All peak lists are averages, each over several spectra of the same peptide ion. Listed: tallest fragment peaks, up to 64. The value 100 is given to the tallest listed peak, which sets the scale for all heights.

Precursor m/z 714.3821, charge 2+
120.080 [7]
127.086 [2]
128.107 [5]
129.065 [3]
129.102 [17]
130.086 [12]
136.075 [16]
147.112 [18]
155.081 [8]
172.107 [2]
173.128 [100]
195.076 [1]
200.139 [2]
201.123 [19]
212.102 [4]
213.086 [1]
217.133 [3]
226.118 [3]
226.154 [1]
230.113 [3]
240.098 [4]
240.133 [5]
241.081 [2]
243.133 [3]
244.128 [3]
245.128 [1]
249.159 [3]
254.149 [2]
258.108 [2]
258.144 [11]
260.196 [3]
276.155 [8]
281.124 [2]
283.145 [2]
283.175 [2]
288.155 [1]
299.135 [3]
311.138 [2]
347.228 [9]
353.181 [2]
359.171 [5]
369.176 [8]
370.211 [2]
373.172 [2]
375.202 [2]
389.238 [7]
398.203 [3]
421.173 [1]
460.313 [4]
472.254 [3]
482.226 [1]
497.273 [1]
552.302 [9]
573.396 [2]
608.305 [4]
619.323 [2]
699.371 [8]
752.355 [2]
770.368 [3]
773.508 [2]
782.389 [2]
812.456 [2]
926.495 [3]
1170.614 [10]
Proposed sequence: KEPFNLFYIEK (prob. 99%)
Theoretical neutral mass: 1426.7497 Da | Backbone bonds with an ion: 8 of 10 | Protein's organism: Homo sapiens
Peak annotations:
y1+ +K	147.11
y2+ +E	276.16
y3+ +I	389.24
y4+ +Y	552.30
y5+ +F	699.37
y6+ +L	812.46
y7+ +N	926.50
y9+ +PF	1170.61
b2+ +KE	258.14
y1-H2O+	129.10
y1-NH3+	130.09
b2-H2O+	240.13
int. PFN	359.17
int. FNL	375.20
int. PFNL	472.25
int. PFNLF	619.32
int. PFNLFY	782.39
imm F	120.08
imm Y	136.08

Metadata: Sample origin: Homo sapiens. Ions fragmented via HCD.